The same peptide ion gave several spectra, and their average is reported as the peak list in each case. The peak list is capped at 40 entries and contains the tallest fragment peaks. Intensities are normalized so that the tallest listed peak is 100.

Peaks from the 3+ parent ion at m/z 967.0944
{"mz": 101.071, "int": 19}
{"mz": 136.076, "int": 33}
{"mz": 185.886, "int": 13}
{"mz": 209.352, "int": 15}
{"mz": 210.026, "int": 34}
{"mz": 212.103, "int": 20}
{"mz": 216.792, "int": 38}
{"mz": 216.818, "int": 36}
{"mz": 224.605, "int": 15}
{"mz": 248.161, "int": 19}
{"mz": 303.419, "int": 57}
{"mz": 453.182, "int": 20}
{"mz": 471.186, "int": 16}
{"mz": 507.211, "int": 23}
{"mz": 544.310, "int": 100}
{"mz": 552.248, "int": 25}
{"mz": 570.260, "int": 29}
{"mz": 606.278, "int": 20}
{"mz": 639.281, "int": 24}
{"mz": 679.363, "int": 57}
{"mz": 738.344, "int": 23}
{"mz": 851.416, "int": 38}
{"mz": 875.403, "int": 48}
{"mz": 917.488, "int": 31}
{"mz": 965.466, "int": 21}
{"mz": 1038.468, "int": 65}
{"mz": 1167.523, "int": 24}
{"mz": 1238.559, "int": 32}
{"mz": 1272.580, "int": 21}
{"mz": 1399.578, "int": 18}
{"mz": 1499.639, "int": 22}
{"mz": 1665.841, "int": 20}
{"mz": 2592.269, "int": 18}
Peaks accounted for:
m/z 101.07: imm. Q
m/z 136.08: imm. Y
m/z 248.16: y2
m/z 544.31: y5
m/z 639.28: b6
m/z 738.34: b7
m/z 851.42: b8
m/z 875.40: y8
m/z 965.47: b9
m/z 1038.47: y9
m/z 1167.52: y10
m/z 1238.56: y11
m/z 1272.58: b12
m/z 1499.64: y13
Putative peptide: LDDTGHVINSGYQTC[+57.0215]AEYDTDPQATK
ID confidence: strong
Calculated mass: 2898.2614 Da | Explained intensity: 49%

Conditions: Sample origin: Escherichia coli. Note that fragmentation was by HCD.